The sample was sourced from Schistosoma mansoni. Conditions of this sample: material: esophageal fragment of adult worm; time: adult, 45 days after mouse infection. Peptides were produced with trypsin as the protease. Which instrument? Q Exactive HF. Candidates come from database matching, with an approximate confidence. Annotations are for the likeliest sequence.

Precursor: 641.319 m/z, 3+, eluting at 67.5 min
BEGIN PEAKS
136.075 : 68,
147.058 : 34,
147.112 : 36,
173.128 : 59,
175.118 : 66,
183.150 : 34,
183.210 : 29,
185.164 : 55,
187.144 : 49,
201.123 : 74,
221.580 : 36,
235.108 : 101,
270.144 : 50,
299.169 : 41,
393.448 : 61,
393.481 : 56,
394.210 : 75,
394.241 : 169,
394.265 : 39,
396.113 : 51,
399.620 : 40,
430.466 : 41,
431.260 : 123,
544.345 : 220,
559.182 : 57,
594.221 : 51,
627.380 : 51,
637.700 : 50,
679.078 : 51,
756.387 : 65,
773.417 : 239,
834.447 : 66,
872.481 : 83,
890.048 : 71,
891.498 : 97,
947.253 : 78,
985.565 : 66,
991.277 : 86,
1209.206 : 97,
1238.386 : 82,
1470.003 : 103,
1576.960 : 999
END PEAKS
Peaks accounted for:
- 773.42: y7
- 544.35: y5
- 431.26: y4
- 872.48: y8
- 136.08: imm. Y
- 985.57: y9
- 756.39: y7-17
- 299.17: int. LGQ
- 147.11: y1
Match: SDGGNYELTLVNDLGQVK (confidence 90%)
PTMs: none
Molecular formula: C82H132N22O31
Monoisotopic mass: 1920.9429 Da
Neutral mass: 1920.935 Da